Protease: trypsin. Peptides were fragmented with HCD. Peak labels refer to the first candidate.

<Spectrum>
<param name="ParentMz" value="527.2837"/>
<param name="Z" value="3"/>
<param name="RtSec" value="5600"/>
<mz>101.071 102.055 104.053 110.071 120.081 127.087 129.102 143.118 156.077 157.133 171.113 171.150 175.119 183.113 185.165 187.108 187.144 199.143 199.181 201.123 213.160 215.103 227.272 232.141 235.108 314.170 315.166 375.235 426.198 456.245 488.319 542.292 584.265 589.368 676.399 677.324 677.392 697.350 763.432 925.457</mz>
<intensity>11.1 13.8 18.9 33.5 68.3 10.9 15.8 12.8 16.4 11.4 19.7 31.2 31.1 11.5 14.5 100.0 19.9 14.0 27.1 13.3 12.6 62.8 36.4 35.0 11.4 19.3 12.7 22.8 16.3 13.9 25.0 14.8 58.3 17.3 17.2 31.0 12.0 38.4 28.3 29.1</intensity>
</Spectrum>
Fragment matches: y_1 at 175.119; y_3 at 375.235; y_4 at 488.319; y_5 at 589.368; y_6 at 676.399; y_7 at 763.432; b_2 at 215.103; b_3 at 314.170; a_2 at 187.108; immonium F at 120.081
Candidates:
1. DVVVAADFSSTILSR	0.99
Modified residues: none
Formula: C69H114N18O24
Matched intensity: 39%
Cleavages seen: 8 of 14
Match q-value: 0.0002